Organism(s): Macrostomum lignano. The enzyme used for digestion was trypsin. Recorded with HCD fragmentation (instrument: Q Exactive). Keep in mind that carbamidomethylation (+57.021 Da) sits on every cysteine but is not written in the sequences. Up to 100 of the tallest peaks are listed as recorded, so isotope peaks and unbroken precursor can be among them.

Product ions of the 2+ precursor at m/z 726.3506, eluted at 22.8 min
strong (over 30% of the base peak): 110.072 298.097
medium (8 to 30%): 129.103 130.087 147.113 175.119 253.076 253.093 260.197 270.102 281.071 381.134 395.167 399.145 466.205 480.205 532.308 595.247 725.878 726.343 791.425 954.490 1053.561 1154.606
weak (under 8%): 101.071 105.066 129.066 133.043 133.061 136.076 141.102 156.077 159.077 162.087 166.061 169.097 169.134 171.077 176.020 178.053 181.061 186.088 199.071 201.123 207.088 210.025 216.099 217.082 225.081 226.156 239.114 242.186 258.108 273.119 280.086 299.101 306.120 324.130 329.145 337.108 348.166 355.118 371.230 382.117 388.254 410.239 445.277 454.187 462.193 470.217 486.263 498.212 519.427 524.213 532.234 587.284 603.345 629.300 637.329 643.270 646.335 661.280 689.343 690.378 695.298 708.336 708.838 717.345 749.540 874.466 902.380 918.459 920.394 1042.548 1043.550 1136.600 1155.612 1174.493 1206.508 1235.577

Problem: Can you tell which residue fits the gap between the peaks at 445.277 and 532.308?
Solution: The gap is 87.031, which matches serine (S), residue mass 87.032.

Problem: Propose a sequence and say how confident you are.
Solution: CHTVYTSASGQLK 99%

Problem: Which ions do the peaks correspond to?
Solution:
mz,ion
101.07,Q immonium
110.07,H immonium
129.10,y_1-H2O
130.09,y_1-NH3
133.04,a_1
136.08,Y immonium
147.11,y_1
159.08,SA internal
186.09,GQ internal
201.12,TV internal
216.10,ASG internal
239.11,HT internal
242.19,y_2-H2O
260.20,y_2
270.10,a_2
273.12,SGQ internal
280.09,b_2-H2O
298.10,b_2
299.10,b_2 isotope
371.23,y_3-NH3
381.13,b_3-H2O
388.25,y_3
399.15,b_3
445.28,y_4
470.22,a_4
480.21,b_4-H2O
498.21,b_4
532.31,y_5
603.35,y_6
637.33,y_12-H2O++
643.27,b_5-H2O
646.34,y_12++
661.28,b_5
690.38,y_7
717.35,precursor-H2O++
791.43,y_8
902.38,b_8-H2O
920.39,b_8
954.49,y_9
1053.56,y_10
1136.60,y_11-H2O
1154.61,y_11
1155.61,y_11 isotope
1174.49,b_11-H2O

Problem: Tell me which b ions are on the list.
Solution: b2, b3, b4, b5 and b8.

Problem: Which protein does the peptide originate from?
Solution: Secreted protein (A0A1I8IYT8), residues 61 to 73 (shared; other genes: 1).

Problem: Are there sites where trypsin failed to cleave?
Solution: None were missed.

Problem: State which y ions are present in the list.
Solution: y1, y2, y3, y4, y5, y6, y7, y8, y9, y10, y11 and y12.